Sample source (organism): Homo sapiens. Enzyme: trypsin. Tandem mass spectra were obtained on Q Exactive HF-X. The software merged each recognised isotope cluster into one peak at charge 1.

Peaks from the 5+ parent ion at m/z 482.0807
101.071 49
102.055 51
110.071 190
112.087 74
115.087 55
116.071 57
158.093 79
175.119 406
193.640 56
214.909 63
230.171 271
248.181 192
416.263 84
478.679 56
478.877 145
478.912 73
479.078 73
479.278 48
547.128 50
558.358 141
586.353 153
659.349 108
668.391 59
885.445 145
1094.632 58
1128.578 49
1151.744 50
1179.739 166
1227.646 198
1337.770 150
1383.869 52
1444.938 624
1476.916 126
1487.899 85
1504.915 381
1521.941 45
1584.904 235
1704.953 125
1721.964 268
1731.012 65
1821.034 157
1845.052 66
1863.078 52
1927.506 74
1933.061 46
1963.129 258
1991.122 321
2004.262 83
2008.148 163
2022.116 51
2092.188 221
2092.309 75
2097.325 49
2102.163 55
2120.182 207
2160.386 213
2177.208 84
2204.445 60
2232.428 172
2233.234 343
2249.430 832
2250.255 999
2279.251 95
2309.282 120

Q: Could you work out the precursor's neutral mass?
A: Result 2405.367 Da; calc: (m/z − 1.00728) × 5.

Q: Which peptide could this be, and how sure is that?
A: [+229.1629]-RAEVHK[+229.1629]VSRPENEQLR (confident, 99%)

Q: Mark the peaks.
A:
immonium Q	101.07
immonium E	102.06
immonium H	110.07
immonium R-NH3	112.09
y1-NH3	158.09
y1	175.12
b1^2	193.64
tag ion	230.17
y3	416.26
prec-NH3^5	478.68
prec-NH3^5 isotope	478.88
prec-NH3^5 2nd isotope	479.08
prec-NH3^5 3rd isotope	479.28
a3	558.36
b3	586.35
y5	659.35
b4-NH3	668.39
y7	885.45
y9	1128.58
a6	1151.74
b6	1179.74
y10	1227.65
b9-NH3	1504.92
b9	1521.94
y11	1584.90
y12-NH3	1704.95
y12	1721.96
b11-NH3	1731.01
y13	1821.03
b12-NH3	1845.05
y14-NH3	1933.06
a13	1963.13
b13	1991.12
b14-NH3	2102.16

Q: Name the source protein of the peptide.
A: Protein LSM14 homolog A (LSM14A, Q8ND56), residues 238 to 253.

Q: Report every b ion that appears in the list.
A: b1, b3, b6, b9 and b13.

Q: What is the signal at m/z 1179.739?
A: The m/z 1179.739 peak is b6, meaning the first 6 residues (RAEVHK), charge 1+.